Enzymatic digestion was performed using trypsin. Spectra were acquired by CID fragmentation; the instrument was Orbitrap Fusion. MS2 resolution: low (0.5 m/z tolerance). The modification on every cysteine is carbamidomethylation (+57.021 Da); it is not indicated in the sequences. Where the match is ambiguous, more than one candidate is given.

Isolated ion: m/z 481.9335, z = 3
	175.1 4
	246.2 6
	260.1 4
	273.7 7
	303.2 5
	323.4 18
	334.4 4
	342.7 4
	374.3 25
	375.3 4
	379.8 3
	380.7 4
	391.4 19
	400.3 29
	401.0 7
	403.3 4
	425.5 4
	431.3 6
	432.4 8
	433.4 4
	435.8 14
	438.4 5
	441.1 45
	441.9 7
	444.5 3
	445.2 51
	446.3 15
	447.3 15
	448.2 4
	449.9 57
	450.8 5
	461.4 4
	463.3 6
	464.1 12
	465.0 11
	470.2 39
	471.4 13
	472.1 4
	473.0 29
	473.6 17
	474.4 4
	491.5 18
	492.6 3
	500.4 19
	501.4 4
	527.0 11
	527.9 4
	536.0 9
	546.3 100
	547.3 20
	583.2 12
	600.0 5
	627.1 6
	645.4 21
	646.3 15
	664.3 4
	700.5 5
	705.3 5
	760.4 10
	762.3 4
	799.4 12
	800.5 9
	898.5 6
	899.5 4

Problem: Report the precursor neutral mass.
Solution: 1442.779 Da, from (m/z − 1.00728) × 3.

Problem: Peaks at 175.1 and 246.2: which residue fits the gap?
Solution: The two peaks differ by 71.1; this matches alanine (A), residue mass 71.0.

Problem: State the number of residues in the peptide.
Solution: 13 residues.

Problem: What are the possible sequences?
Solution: QRIANTDVTAQAR [99%]

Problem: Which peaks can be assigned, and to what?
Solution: 546.3 = y5, 449.9 = b8²⁺, 445.2 = y4, 400.3 = b7²⁺, 374.3 = y3, 645.4 = y6, 547.3 = y5 M+1, 391.4 = b7-H2O²⁺, 500.4 = b9²⁺, 323.4 = y6²⁺, 491.5 = b9-H2O²⁺, 446.3 = y4 M+1, 799.4 = b7, 527.0 = b10-H2O²⁺, 760.4 = y7, 536.0 = b10²⁺, 246.2 = y2, 431.3 = y8²⁺, 898.5 = b8, 375.3 = y3 M+1, 342.7 = b6²⁺, 380.7 = y7²⁺, 175.1 = y1

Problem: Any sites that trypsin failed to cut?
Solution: n = 1; after R2.

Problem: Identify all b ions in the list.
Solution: b6, b7, b8, b9 and b10.

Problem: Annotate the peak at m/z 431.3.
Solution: mz=431.3; ion=y8²⁺; description=the last 8 residues (TDVTAQAR), charge 2+

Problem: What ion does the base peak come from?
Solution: The identity of the m/z 546.3 peak is y5: the last 5 residues (TAQAR), charge 1+.